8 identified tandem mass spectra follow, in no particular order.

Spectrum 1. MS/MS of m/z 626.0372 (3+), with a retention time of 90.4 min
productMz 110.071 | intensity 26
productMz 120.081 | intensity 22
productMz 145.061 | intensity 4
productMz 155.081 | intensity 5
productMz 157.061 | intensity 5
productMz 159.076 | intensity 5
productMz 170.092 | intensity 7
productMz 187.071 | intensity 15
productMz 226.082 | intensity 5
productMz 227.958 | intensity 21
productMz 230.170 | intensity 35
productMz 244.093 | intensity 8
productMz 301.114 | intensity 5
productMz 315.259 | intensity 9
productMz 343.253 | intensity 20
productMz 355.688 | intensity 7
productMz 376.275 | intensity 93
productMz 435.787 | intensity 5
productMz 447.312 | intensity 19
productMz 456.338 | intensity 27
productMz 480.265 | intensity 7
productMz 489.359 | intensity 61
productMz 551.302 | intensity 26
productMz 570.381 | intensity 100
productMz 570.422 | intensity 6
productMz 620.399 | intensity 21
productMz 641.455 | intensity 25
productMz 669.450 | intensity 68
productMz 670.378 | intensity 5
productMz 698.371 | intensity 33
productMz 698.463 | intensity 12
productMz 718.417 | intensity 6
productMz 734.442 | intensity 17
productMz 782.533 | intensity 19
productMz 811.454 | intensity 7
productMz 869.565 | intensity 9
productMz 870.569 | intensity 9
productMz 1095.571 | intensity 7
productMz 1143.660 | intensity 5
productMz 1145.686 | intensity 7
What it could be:
1. (tmt)-LLNVISSGENMLK(tmt), 0.99
Theoretical neutral mass: 1875.0905 Da
Cleavages seen: 10 of 12
Residues the ladder does not order: S7-E9
Peak identities:
productMz 110.071 | intensity 26 | annotation ?
productMz 120.081 | intensity 22 | annotation ?
productMz 145.061 | intensity 4 | annotation int(SG)
productMz 155.081 | intensity 5 | annotation ?
productMz 157.061 | intensity 5 | annotation ?
productMz 159.076 | intensity 5 | annotation int(GE-28)
productMz 170.092 | intensity 7 | annotation ?
productMz 187.071 | intensity 15 | annotation int(GE)
productMz 226.082 | intensity 5 | annotation int(EN-18)
productMz 227.958 | intensity 21 | annotation ?
productMz 230.170 | intensity 35 | annotation intact tag
productMz 244.093 | intensity 8 | annotation int(EN)
productMz 301.114 | intensity 5 | annotation int(GEN)
productMz 315.259 | intensity 9 | annotation a1
productMz 343.253 | intensity 20 | annotation b1
productMz 355.688 | intensity 7 | annotation ?
productMz 376.275 | intensity 93 | annotation y1
productMz 435.787 | intensity 5 | annotation ?
productMz 447.312 | intensity 19 | annotation ?
productMz 456.338 | intensity 27 | annotation b2
productMz 480.265 | intensity 7 | annotation ?
productMz 489.359 | intensity 61 | annotation y2
productMz 551.302 | intensity 26 | annotation ?
productMz 570.381 | intensity 100 | annotation b3
productMz 570.422 | intensity 6 | annotation ?
productMz 620.399 | intensity 21 | annotation y3
productMz 641.455 | intensity 25 | annotation a4
productMz 669.450 | intensity 68 | annotation b4
productMz 670.378 | intensity 5 | annotation ?
productMz 698.371 | intensity 33 | annotation ?
productMz 698.463 | intensity 12 | annotation ?
productMz 718.417 | intensity 6 | annotation ?
productMz 734.442 | intensity 17 | annotation y4
productMz 782.533 | intensity 19 | annotation b5
productMz 811.454 | intensity 7 | annotation ?
productMz 869.565 | intensity 9 | annotation b6
productMz 870.569 | intensity 9 | annotation b6 iso1
productMz 1095.571 | intensity 7 | annotation ?
productMz 1143.660 | intensity 5 | annotation ?
productMz 1145.686 | intensity 7 | annotation ?

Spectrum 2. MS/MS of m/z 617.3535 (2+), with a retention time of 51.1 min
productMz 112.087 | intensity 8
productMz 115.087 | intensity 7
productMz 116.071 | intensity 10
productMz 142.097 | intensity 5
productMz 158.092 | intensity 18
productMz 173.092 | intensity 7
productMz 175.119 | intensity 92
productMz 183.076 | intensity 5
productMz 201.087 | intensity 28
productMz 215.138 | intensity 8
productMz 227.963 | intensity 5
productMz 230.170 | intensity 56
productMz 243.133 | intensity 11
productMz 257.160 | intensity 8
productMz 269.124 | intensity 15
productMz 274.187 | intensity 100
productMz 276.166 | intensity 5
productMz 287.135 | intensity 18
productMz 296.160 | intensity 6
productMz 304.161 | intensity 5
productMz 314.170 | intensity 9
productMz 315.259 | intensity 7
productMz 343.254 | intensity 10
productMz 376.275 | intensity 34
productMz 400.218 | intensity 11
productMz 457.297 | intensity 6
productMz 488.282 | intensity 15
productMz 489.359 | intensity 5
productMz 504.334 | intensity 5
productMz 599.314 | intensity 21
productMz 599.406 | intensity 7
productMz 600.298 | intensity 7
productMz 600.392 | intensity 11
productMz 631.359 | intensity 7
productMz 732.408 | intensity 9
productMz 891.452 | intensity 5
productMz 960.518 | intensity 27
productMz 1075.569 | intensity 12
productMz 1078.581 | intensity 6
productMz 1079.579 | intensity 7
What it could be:
1. (tmt)-LNSSTLDVR, 0.99
Theoretical neutral mass: 1232.6928 Da
Cleavages seen: 6 of 8
Residues the ladder does not order: L6-D7
Peak identities:
productMz 112.087 | intensity 8 | annotation imm(R-17)
productMz 115.087 | intensity 7 | annotation ?
productMz 116.071 | intensity 10 | annotation ?
productMz 142.097 | intensity 5 | annotation ?
productMz 158.092 | intensity 18 | annotation y1-17
productMz 173.092 | intensity 7 | annotation ?
productMz 175.119 | intensity 92 | annotation y1
productMz 183.076 | intensity 5 | annotation ?
productMz 201.087 | intensity 28 | annotation ?
productMz 215.138 | intensity 8 | annotation int(TL)
productMz 227.963 | intensity 5 | annotation ?
productMz 230.170 | intensity 56 | annotation intact tag
productMz 243.133 | intensity 11 | annotation ?
productMz 257.160 | intensity 8 | annotation y2-17
productMz 269.124 | intensity 15 | annotation ?
productMz 274.187 | intensity 100 | annotation y2
productMz 276.166 | intensity 5 | annotation ?
productMz 287.135 | intensity 18 | annotation ?
productMz 296.160 | intensity 6 | annotation ?
productMz 304.161 | intensity 5 | annotation ?
productMz 314.170 | intensity 9 | annotation ?
productMz 315.259 | intensity 7 | annotation a1
productMz 343.254 | intensity 10 | annotation b1
productMz 376.275 | intensity 34 | annotation ?
productMz 400.218 | intensity 11 | annotation ?
productMz 457.297 | intensity 6 | annotation b2
productMz 488.282 | intensity 15 | annotation ?
productMz 489.359 | intensity 5 | annotation ?
productMz 504.334 | intensity 5 | annotation ?
productMz 599.314 | intensity 21 | annotation ?
productMz 599.406 | intensity 7 | annotation ?
productMz 600.298 | intensity 7 | annotation ?
productMz 600.392 | intensity 11 | annotation ?
productMz 631.359 | intensity 7 | annotation b4
productMz 732.408 | intensity 9 | annotation b5
productMz 891.452 | intensity 5 | annotation y8
productMz 960.518 | intensity 27 | annotation b7
productMz 1075.569 | intensity 12 | annotation ?
productMz 1078.581 | intensity 6 | annotation ?
productMz 1079.579 | intensity 7 | annotation ?

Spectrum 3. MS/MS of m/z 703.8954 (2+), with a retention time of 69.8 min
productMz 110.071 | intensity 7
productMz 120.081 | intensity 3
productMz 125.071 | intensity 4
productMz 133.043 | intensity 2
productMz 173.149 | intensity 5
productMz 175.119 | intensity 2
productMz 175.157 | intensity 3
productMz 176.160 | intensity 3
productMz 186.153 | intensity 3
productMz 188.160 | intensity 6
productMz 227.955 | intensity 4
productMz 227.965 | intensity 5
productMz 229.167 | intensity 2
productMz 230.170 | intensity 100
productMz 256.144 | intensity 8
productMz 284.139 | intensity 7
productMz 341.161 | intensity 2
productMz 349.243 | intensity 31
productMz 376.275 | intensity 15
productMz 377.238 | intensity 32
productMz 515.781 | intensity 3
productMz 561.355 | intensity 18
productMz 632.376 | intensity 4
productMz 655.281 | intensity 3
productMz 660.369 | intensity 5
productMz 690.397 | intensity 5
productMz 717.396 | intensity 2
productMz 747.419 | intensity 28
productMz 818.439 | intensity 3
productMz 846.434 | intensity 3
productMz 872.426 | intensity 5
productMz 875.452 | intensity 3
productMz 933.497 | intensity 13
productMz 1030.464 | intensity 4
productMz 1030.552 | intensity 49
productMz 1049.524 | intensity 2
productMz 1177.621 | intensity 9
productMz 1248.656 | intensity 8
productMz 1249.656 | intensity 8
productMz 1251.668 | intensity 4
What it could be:
1. (tmt)-FPWGEGQK(tmt), 0.99
Theoretical neutral mass: 1405.7760 Da
Cleavages seen: 6 of 7
Residues the ladder does not order: G6-Q7
Peak identities:
productMz 110.071 | intensity 7 | annotation ?
productMz 120.081 | intensity 3 | annotation imm(F)
productMz 125.071 | intensity 4 | annotation ?
productMz 133.043 | intensity 2 | annotation ?
productMz 173.149 | intensity 5 | annotation ?
productMz 175.119 | intensity 2 | annotation ?
productMz 175.157 | intensity 3 | annotation ?
productMz 176.160 | intensity 3 | annotation ?
productMz 186.153 | intensity 3 | annotation ?
productMz 188.160 | intensity 6 | annotation ?
productMz 227.955 | intensity 4 | annotation ?
productMz 227.965 | intensity 5 | annotation ?
productMz 229.167 | intensity 2 | annotation ?
productMz 230.170 | intensity 100 | annotation intact tag
productMz 256.144 | intensity 8 | annotation int(PW-28)
productMz 284.139 | intensity 7 | annotation int(PW)
productMz 341.161 | intensity 2 | annotation int(PWG)
productMz 349.243 | intensity 31 | annotation a1
productMz 376.275 | intensity 15 | annotation y1
productMz 377.238 | intensity 32 | annotation b1
productMz 515.781 | intensity 3 | annotation y7^2
productMz 561.355 | intensity 18 | annotation y3
productMz 632.376 | intensity 4 | annotation a3
productMz 655.281 | intensity 3 | annotation int(PWGEGQ)
productMz 660.369 | intensity 5 | annotation b3
productMz 690.397 | intensity 5 | annotation y4
productMz 717.396 | intensity 2 | annotation b4
productMz 747.419 | intensity 28 | annotation y5
productMz 818.439 | intensity 3 | annotation a5
productMz 846.434 | intensity 3 | annotation b5
productMz 872.426 | intensity 5 | annotation ?
productMz 875.452 | intensity 3 | annotation ?
productMz 933.497 | intensity 13 | annotation y6
productMz 1030.464 | intensity 4 | annotation ?
productMz 1030.552 | intensity 49 | annotation y7
productMz 1049.524 | intensity 2 | annotation ?
productMz 1177.621 | intensity 9 | annotation ?
productMz 1248.656 | intensity 8 | annotation ?
productMz 1249.656 | intensity 8 | annotation ?
productMz 1251.668 | intensity 4 | annotation ?

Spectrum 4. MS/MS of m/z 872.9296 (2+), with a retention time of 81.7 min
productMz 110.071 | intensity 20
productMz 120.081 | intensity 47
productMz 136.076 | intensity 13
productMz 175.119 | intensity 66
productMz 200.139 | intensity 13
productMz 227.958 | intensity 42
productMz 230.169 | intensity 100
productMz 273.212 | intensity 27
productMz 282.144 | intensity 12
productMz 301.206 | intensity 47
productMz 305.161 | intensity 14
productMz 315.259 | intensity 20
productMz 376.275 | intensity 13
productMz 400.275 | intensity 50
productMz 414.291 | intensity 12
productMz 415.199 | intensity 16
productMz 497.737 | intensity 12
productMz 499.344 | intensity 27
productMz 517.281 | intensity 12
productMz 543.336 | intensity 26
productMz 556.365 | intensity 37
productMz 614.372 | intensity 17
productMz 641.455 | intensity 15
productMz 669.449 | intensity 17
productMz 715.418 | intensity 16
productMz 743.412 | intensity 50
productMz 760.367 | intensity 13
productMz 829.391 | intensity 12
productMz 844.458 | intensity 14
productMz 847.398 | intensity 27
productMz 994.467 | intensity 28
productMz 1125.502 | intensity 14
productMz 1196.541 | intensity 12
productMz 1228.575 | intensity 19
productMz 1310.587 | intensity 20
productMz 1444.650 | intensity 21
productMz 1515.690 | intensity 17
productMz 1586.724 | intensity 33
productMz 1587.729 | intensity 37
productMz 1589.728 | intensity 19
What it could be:
1. (tmt)-ASENESFMANIFR, 0.99
Theoretical neutral mass: 1743.8453 Da
Cleavages seen: 9 of 12
Residues the ladder does not order: S2-E3, N4-E5, I11-F12
Peak identities:
productMz 110.071 | intensity 20 | annotation ?
productMz 120.081 | intensity 47 | annotation imm(F)
productMz 136.076 | intensity 13 | annotation ?
productMz 175.119 | intensity 66 | annotation y1
productMz 200.139 | intensity 13 | annotation ?
productMz 227.958 | intensity 42 | annotation ?
productMz 230.169 | intensity 100 | annotation intact tag
productMz 273.212 | intensity 27 | annotation a1
productMz 282.144 | intensity 12 | annotation ?
productMz 301.206 | intensity 47 | annotation b1
productMz 305.161 | intensity 14 | annotation y2-17
productMz 315.259 | intensity 20 | annotation ?
productMz 376.275 | intensity 13 | annotation ?
productMz 400.275 | intensity 50 | annotation ?
productMz 414.291 | intensity 12 | annotation ?
productMz 415.199 | intensity 16 | annotation ?
productMz 497.737 | intensity 12 | annotation ?
productMz 499.344 | intensity 27 | annotation ?
productMz 517.281 | intensity 12 | annotation b3
productMz 543.336 | intensity 26 | annotation ?
productMz 556.365 | intensity 37 | annotation ?
productMz 614.372 | intensity 17 | annotation ?
productMz 641.455 | intensity 15 | annotation ?
productMz 669.449 | intensity 17 | annotation ?
productMz 715.418 | intensity 16 | annotation ?
productMz 743.412 | intensity 50 | annotation ?
productMz 760.367 | intensity 13 | annotation b5
productMz 829.391 | intensity 12 | annotation b6-18
productMz 844.458 | intensity 14 | annotation ?
productMz 847.398 | intensity 27 | annotation b6
productMz 994.467 | intensity 28 | annotation b7
productMz 1125.502 | intensity 14 | annotation b8
productMz 1196.541 | intensity 12 | annotation b9
productMz 1228.575 | intensity 19 | annotation y10
productMz 1310.587 | intensity 20 | annotation b10
productMz 1444.650 | intensity 21 | annotation y12
productMz 1515.690 | intensity 17 | annotation ?
productMz 1586.724 | intensity 33 | annotation ?
productMz 1587.729 | intensity 37 | annotation ?
productMz 1589.728 | intensity 19 | annotation ?

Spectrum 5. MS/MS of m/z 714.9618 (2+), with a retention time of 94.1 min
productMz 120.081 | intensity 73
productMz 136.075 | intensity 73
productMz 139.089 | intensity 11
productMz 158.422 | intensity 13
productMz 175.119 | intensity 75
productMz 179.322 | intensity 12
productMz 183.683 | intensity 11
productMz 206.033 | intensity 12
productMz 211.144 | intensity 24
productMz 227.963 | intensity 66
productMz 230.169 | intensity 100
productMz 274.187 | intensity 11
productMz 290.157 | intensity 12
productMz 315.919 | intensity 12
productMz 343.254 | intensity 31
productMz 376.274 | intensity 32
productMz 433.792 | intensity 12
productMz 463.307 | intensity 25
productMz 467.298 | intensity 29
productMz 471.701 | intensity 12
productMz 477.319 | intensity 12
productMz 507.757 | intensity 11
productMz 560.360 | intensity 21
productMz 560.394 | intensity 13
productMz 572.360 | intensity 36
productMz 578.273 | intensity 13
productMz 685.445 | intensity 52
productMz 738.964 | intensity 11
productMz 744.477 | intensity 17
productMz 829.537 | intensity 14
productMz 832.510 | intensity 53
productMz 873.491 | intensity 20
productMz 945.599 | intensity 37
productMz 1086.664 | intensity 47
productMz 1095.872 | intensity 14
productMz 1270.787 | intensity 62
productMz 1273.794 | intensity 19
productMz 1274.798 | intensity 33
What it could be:
1. (tmt)-LTQIFLPLVR, 0.99
Theoretical neutral mass: 1427.9067 Da
Cleavages seen: 7 of 9
Residues the ladder does not order: T2-Q3, P7-L8
Peak identities:
productMz 120.081 | intensity 73 | annotation imm(F)
productMz 136.075 | intensity 73 | annotation ?
productMz 139.089 | intensity 11 | annotation ?
productMz 158.422 | intensity 13 | annotation ?
productMz 175.119 | intensity 75 | annotation y1
productMz 179.322 | intensity 12 | annotation ?
productMz 183.683 | intensity 11 | annotation ?
productMz 206.033 | intensity 12 | annotation ?
productMz 211.144 | intensity 24 | annotation int(LP)
productMz 227.963 | intensity 66 | annotation ?
productMz 230.169 | intensity 100 | annotation intact tag
productMz 274.187 | intensity 11 | annotation y2
productMz 290.157 | intensity 12 | annotation ?
productMz 315.919 | intensity 12 | annotation ?
productMz 343.254 | intensity 31 | annotation b1
productMz 376.274 | intensity 32 | annotation ?
productMz 433.792 | intensity 12 | annotation ?
productMz 463.307 | intensity 25 | annotation ?
productMz 467.298 | intensity 29 | annotation y4-17
productMz 471.701 | intensity 12 | annotation ?
productMz 477.319 | intensity 12 | annotation ?
productMz 507.757 | intensity 11 | annotation ?
productMz 560.360 | intensity 21 | annotation ?
productMz 560.394 | intensity 13 | annotation ?
productMz 572.360 | intensity 36 | annotation b3
productMz 578.273 | intensity 13 | annotation ?
productMz 685.445 | intensity 52 | annotation b4
productMz 738.964 | intensity 11 | annotation ?
productMz 744.477 | intensity 17 | annotation y6
productMz 829.537 | intensity 14 | annotation ?
productMz 832.510 | intensity 53 | annotation b5
productMz 873.491 | intensity 20 | annotation ?
productMz 945.599 | intensity 37 | annotation b6
productMz 1086.664 | intensity 47 | annotation y9
productMz 1095.872 | intensity 14 | annotation ?
productMz 1270.787 | intensity 62 | annotation ?
productMz 1273.794 | intensity 19 | annotation ?
productMz 1274.798 | intensity 33 | annotation ?

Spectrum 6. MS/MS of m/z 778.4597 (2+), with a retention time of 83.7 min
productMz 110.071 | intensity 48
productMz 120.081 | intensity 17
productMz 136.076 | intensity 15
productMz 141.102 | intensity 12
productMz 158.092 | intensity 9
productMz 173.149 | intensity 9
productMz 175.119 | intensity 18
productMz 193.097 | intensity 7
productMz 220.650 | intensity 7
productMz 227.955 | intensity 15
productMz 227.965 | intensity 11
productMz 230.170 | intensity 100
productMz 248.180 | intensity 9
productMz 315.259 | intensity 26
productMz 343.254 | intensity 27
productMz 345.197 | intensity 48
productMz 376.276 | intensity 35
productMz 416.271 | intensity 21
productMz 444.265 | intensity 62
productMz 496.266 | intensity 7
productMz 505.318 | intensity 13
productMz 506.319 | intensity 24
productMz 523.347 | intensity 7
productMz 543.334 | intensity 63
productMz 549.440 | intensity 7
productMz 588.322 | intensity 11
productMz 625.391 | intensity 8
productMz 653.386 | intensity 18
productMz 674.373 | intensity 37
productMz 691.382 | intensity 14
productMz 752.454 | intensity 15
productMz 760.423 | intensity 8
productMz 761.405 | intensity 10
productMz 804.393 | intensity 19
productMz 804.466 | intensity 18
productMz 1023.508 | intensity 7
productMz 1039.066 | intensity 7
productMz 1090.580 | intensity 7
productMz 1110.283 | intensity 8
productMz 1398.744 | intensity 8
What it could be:
1. (tmt)-LYFVLGEEK(tmt), 0.99
Theoretical neutral mass: 1554.9063 Da
Cleavages seen: 7 of 8
Residues the ladder does not order: G6-E7
Peak identities:
productMz 110.071 | intensity 48 | annotation ?
productMz 120.081 | intensity 17 | annotation imm(F)
productMz 136.076 | intensity 15 | annotation imm(Y)
productMz 141.102 | intensity 12 | annotation ?
productMz 158.092 | intensity 9 | annotation ?
productMz 173.149 | intensity 9 | annotation ?
productMz 175.119 | intensity 18 | annotation ?
productMz 193.097 | intensity 7 | annotation ?
productMz 220.650 | intensity 7 | annotation ?
productMz 227.955 | intensity 15 | annotation ?
productMz 227.965 | intensity 11 | annotation ?
productMz 230.170 | intensity 100 | annotation intact tag
productMz 248.180 | intensity 9 | annotation ?
productMz 315.259 | intensity 26 | annotation a1
productMz 343.254 | intensity 27 | annotation b1
productMz 345.197 | intensity 48 | annotation ?
productMz 376.276 | intensity 35 | annotation y1
productMz 416.271 | intensity 21 | annotation ?
productMz 444.265 | intensity 62 | annotation ?
productMz 496.266 | intensity 7 | annotation ?
productMz 505.318 | intensity 13 | annotation y2
productMz 506.319 | intensity 24 | annotation b2
productMz 523.347 | intensity 7 | annotation ?
productMz 543.334 | intensity 63 | annotation ?
productMz 549.440 | intensity 7 | annotation ?
productMz 588.322 | intensity 11 | annotation ?
productMz 625.391 | intensity 8 | annotation a3
productMz 653.386 | intensity 18 | annotation b3
productMz 674.373 | intensity 37 | annotation ?
productMz 691.382 | intensity 14 | annotation y4
productMz 752.454 | intensity 15 | annotation b4
productMz 760.423 | intensity 8 | annotation ?
productMz 761.405 | intensity 10 | annotation ?
productMz 804.393 | intensity 19 | annotation ?
productMz 804.466 | intensity 18 | annotation y5
productMz 1023.508 | intensity 7 | annotation ?
productMz 1039.066 | intensity 7 | annotation ?
productMz 1090.580 | intensity 7 | annotation ?
productMz 1110.283 | intensity 8 | annotation ?
productMz 1398.744 | intensity 8 | annotation ?

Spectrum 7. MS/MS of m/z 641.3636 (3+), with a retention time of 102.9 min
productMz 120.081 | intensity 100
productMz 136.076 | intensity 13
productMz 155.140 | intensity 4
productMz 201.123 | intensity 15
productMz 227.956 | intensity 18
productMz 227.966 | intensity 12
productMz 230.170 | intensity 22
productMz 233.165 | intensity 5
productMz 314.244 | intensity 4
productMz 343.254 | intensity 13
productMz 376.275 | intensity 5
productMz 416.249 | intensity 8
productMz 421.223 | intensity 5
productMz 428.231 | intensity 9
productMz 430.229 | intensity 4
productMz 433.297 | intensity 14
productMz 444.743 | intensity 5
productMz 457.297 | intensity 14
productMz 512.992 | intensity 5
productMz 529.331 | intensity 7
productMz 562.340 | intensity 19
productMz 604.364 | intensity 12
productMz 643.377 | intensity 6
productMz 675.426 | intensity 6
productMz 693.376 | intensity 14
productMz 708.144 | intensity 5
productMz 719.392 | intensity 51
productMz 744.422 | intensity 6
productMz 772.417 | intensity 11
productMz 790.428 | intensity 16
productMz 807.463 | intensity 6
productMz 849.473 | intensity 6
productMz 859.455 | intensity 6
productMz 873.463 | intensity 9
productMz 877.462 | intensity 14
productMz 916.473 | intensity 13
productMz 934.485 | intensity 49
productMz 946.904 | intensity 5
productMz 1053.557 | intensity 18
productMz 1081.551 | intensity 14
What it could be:
1. (tmt)-WINETLNFIEGK(tmt), 0.99
Theoretical neutral mass: 1921.0715 Da
Cleavages seen: 9 of 11
Residues the ladder does not order: L6-F8
Peak identities:
productMz 120.081 | intensity 100 | annotation imm(F)
productMz 136.076 | intensity 13 | annotation ?
productMz 155.140 | intensity 4 | annotation ?
productMz 201.123 | intensity 15 | annotation ?
productMz 227.956 | intensity 18 | annotation ?
productMz 227.966 | intensity 12 | annotation ?
productMz 230.170 | intensity 22 | annotation intact tag
productMz 233.165 | intensity 5 | annotation ?
productMz 314.244 | intensity 4 | annotation ?
productMz 343.254 | intensity 13 | annotation ?
productMz 376.275 | intensity 5 | annotation y1
productMz 416.249 | intensity 8 | annotation b1
productMz 421.223 | intensity 5 | annotation ?
productMz 428.231 | intensity 9 | annotation ?
productMz 430.229 | intensity 4 | annotation ?
productMz 433.297 | intensity 14 | annotation y2
productMz 444.743 | intensity 5 | annotation ?
productMz 457.297 | intensity 14 | annotation ?
productMz 512.992 | intensity 5 | annotation ?
productMz 529.331 | intensity 7 | annotation b2
productMz 562.340 | intensity 19 | annotation y3
productMz 604.364 | intensity 12 | annotation ?
productMz 643.377 | intensity 6 | annotation b3
productMz 675.426 | intensity 6 | annotation y4
productMz 693.376 | intensity 14 | annotation ?
productMz 708.144 | intensity 5 | annotation ?
productMz 719.392 | intensity 51 | annotation ?
productMz 744.422 | intensity 6 | annotation a4
productMz 772.417 | intensity 11 | annotation b4
productMz 790.428 | intensity 16 | annotation ?
productMz 807.463 | intensity 6 | annotation ?
productMz 849.473 | intensity 6 | annotation ?
productMz 859.455 | intensity 6 | annotation ?
productMz 873.463 | intensity 9 | annotation b5
productMz 877.462 | intensity 14 | annotation ?
productMz 916.473 | intensity 13 | annotation ?
productMz 934.485 | intensity 49 | annotation ?
productMz 946.904 | intensity 5 | annotation ?
productMz 1053.557 | intensity 18 | annotation ?
productMz 1081.551 | intensity 14 | annotation ?

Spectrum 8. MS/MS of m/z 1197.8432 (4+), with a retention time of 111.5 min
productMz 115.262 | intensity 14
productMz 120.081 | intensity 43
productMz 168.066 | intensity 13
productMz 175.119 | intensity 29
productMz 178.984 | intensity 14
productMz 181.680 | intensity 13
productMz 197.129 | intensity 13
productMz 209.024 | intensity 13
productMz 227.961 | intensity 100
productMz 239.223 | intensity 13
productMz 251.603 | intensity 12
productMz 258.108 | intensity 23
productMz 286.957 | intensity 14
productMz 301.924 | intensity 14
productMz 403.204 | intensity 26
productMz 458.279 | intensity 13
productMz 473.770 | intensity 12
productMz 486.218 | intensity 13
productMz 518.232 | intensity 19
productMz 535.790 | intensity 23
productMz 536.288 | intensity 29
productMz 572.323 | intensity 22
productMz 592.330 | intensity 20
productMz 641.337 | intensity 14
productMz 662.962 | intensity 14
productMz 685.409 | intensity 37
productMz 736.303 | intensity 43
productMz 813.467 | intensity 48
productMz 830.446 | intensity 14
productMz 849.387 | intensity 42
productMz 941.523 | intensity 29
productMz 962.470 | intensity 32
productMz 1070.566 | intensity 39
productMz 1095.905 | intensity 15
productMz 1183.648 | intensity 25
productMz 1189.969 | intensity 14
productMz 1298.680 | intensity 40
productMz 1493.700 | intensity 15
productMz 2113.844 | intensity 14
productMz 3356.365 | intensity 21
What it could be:
1. (tmt)-LDNLQQEIDFLTALYQAELSQM(ox)QTQISETNVILSM(ox)DNNR, 0.90
Theoretical neutral mass: 4787.3473 Da
Cleavages seen: 11 of 38
Residues the ladder does not order: L1-D2, F10-M35
Peak identities:
productMz 115.262 | intensity 14 | annotation ?
productMz 120.081 | intensity 43 | annotation imm(F)
productMz 168.066 | intensity 13 | annotation ?
productMz 175.119 | intensity 29 | annotation y1
productMz 178.984 | intensity 14 | annotation ?
productMz 181.680 | intensity 13 | annotation ?
productMz 197.129 | intensity 13 | annotation ?
productMz 209.024 | intensity 13 | annotation ?
productMz 227.961 | intensity 100 | annotation ?
productMz 239.223 | intensity 13 | annotation ?
productMz 251.603 | intensity 12 | annotation ?
productMz 258.108 | intensity 23 | annotation ?
productMz 286.957 | intensity 14 | annotation ?
productMz 301.924 | intensity 14 | annotation ?
productMz 403.204 | intensity 26 | annotation y3
productMz 458.279 | intensity 13 | annotation b2
productMz 473.770 | intensity 12 | annotation ?
productMz 486.218 | intensity 13 | annotation int(QEID)
productMz 518.232 | intensity 19 | annotation y4
productMz 535.790 | intensity 23 | annotation ?
productMz 536.288 | intensity 29 | annotation ?
productMz 572.323 | intensity 22 | annotation b3
productMz 592.330 | intensity 20 | annotation ?
productMz 641.337 | intensity 14 | annotation ?
productMz 662.962 | intensity 14 | annotation ?
productMz 685.409 | intensity 37 | annotation b4
productMz 736.303 | intensity 43 | annotation ?
productMz 813.467 | intensity 48 | annotation b5
productMz 830.446 | intensity 14 | annotation ?
productMz 849.387 | intensity 42 | annotation ?
productMz 941.523 | intensity 29 | annotation b6
productMz 962.470 | intensity 32 | annotation ?
productMz 1070.566 | intensity 39 | annotation b7
productMz 1095.905 | intensity 15 | annotation ?
productMz 1183.648 | intensity 25 | annotation b8
productMz 1189.969 | intensity 14 | annotation ?
productMz 1298.680 | intensity 40 | annotation b9
productMz 1493.700 | intensity 15 | annotation ?
productMz 2113.844 | intensity 14 | annotation ?
productMz 3356.365 | intensity 21 | annotation ?

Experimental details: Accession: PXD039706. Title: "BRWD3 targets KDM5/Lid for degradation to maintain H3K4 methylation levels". Sample source (organism): Drosophila melanogaster. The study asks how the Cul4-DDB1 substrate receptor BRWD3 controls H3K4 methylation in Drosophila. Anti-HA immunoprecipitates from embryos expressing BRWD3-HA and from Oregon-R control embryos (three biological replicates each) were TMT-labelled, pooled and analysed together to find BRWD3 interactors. The sample: material: embryos; time: 18-24 h after egg laying; extract: anti-HA immunoprecipitation; mixed conditions: BRWD3-HA IP and Oregon-R control IP, 3 replicates each. Proteolytic enzyme: trypsin. The mass spectrometer used was Orbitrap Fusion, with HCD as the fragmentation method.